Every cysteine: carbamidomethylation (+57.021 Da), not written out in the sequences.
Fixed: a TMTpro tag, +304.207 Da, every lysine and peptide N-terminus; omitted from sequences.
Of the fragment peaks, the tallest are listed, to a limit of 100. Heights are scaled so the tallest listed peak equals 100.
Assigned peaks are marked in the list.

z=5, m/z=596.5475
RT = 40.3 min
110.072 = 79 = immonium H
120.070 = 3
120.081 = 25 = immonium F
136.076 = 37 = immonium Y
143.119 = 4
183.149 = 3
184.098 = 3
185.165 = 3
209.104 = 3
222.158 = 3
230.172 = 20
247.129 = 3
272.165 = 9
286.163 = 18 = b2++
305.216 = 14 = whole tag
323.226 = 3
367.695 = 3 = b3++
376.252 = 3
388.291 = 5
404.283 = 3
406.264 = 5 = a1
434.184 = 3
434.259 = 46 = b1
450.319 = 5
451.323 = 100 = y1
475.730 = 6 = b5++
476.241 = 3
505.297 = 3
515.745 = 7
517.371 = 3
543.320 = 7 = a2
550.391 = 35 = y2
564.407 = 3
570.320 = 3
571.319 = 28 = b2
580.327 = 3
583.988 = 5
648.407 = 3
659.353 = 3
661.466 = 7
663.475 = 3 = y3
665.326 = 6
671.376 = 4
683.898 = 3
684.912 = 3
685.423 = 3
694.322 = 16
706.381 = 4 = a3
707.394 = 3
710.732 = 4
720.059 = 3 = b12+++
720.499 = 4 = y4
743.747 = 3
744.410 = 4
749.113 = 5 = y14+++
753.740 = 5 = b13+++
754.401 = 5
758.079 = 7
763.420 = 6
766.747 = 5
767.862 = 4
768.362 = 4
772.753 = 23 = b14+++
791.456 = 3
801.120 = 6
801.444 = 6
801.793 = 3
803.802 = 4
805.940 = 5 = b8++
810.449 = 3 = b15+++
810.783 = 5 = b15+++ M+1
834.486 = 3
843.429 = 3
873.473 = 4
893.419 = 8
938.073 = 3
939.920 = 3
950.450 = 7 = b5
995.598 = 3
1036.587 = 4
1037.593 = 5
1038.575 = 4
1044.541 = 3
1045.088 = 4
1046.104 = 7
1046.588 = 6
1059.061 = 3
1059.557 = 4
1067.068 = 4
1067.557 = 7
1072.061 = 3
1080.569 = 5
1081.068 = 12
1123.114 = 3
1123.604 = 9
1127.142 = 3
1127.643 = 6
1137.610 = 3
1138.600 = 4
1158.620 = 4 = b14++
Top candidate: EHYTDLKDRPFFTGLVK (prob. 99%)
Modified residues: only the fixed ones
Formula: C120[13C]21H219N27[15N]6O36
Precursor error: +5.5 ppm
Precursor neutral mass: 2977.701 Da
Order taken from the database: T4-D5, L6-D8, R9-F12

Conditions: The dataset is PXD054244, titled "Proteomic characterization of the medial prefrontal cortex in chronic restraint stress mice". The sample was sourced from Mus musculus. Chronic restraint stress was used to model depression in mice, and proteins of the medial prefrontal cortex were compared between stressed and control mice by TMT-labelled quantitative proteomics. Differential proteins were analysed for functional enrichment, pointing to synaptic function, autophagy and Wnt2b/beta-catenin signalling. Sample details: material: medial prefrontal cortex. Digest: trypsin. For these measurements the instrument was Orbitrap Fusion Lumos.